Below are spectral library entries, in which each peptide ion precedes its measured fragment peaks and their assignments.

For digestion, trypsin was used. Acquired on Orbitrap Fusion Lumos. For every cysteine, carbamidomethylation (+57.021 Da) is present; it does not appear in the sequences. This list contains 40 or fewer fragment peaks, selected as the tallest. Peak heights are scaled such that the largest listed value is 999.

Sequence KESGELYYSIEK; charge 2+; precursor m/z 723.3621
(101.107 66) [a1+]
(102.054 72) [imm E]
(129.091 57)
(129.102 999) [y1-H2O+]
(130.086 220) [y1-NH3+]
(136.076 252) [imm Y]
(147.113 264) [y1+]
(201.123 64) [internal-SI]
(213.123 72)
(222.123 74)
(240.133 378) [b2-H2O+]
(241.118 79) [b2-NH3+]
(258.144 474) [b2+]
(274.103 78) [internal-ESG]
(276.154 290) [y2+]
(385.135 64)
(387.187 71) [internal-SGEL]
(389.240 105) [y3+]
(396.152 52)
(476.270 359) [y4+]
(531.241 95) [b5+]
(550.251 74)
(569.293 60)
(639.331 190) [y5+]
(644.328 180) [b6+]
(802.389 176) [y6+]
(803.408 55)
(807.386 257) [b7+]
(915.484 155) [y7+]
(970.452 109) [b8+]
(1039.478 159) [b9-H2O+]
(1057.487 254) [b9+]
(1101.547 81) [y9+]
(1170.563 62) [b10+]
(1171.553 62) [y10-NH3+]
(1188.576 647) [y10+]
(1299.602 107) [b11+]
(1317.608 382) [y11+]
(1428.690 111)
(1445.710 948) [precursor+]
Match confidence: secure